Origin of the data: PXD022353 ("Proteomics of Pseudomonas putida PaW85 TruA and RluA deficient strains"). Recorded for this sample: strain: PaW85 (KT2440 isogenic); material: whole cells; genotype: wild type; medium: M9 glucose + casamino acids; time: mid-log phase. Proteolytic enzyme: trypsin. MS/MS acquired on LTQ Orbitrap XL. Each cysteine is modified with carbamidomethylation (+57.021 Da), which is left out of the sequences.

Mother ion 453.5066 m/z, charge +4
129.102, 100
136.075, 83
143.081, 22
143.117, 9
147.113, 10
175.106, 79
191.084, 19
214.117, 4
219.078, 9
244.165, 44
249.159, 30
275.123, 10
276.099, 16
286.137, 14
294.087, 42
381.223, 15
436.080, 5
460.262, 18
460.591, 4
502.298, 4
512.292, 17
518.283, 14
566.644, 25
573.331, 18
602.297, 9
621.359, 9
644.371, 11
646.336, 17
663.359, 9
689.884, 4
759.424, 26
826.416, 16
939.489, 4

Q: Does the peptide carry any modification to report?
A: No reportable modification.

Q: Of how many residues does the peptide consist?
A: A total of 16 residues.

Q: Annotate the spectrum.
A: y1+ +K (147.113) | y2+ +P (244.165) | y3+ +H (381.223) | y4+ +H (518.283) | y5+ +Q (646.336) | y6+ +L (759.424) | y11++ (621.359) | y12++ +H (689.884) | y12+++ (460.262) | y14+++ +GV (512.292) | y15+++ +Y (566.644) | y1-H2O+ (129.102) | a2+ (249.159) | HH internal (275.123) | immonium Y (136.075)

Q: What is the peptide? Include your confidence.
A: IYGVHAVQALLQHHPK - firm

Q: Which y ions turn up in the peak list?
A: y1, y2, y3, y4, y5, y6, y11, y12, y14 and y15.